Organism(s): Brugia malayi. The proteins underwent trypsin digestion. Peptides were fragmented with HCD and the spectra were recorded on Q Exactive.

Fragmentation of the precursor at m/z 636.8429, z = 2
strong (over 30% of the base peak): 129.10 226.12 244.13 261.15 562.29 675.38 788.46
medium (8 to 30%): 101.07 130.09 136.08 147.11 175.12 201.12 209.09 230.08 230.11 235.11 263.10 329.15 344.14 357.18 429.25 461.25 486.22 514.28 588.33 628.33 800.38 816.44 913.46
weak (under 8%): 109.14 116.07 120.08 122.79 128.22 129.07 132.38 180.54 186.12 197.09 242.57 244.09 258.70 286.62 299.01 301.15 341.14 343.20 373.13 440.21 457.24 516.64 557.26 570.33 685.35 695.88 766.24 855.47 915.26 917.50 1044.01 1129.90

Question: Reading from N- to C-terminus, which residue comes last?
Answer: Lysine (K)

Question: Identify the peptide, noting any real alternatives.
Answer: KDNVIDDIVNK (99%)

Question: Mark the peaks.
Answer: 129.10 y1-H2O, 244.13 b2, 261.15 y2, 226.12 b2-H2O, 628.33 precursor-NH3^2, 147.11 y1, 344.14 int IDD, 130.09 y1-NH3, 429.25 a4, 913.46 b8, 800.38 b7, 816.44 y7, 588.33 y5, 329.15 int DNV, 341.14 b3-NH3, 457.24 b4, 570.33 b5, 440.21 b4-NH3, 343.20 y3-NH3, 685.35 b6

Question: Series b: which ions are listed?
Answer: b2, b4, b5, b6, b7 and b8.

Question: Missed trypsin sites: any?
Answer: Yes, 1: after K1.